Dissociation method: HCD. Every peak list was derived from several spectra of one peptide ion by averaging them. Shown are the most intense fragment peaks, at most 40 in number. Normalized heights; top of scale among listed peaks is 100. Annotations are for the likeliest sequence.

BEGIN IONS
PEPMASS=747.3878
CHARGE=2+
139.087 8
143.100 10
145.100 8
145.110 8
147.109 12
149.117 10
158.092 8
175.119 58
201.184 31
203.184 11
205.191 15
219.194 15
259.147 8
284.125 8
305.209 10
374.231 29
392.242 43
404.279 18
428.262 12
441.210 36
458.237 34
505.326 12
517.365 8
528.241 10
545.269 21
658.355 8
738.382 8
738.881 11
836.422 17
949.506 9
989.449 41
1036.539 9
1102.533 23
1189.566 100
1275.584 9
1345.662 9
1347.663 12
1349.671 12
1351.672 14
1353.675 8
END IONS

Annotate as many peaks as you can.
175.119 = y1, 458.237 = y4, 545.269 = y5, 658.355 = y6, 989.449 = y9, 1102.533 = y10, 392.242 = b1, 505.326 = b2, 836.422 = b5, 949.506 = b6, 1036.539 = b7, 158.092 = y1-NH3, 441.210 = y4-NH3, 528.241 = y5-NH3, 738.382 = prec-H2O++, 738.881 = prec-NH3++, 284.125 = PGE internal, 305.209 = intact tag

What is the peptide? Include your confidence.
- (itraq8)-SIGC(cam)NISPGER, probability 0.99

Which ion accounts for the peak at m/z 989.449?
You are looking at y9 at m/z 989.449, which corresponds to the last 9 residues (GCNISPGER), charge 1+.

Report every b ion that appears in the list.
b1, b2, b5, b6 and b7.

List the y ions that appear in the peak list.
y1, y4, y5, y6, y9 and y10.

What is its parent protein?
NADH-quinone oxidoreductase subunit G (nuoG, P33602), residues 232 to 242.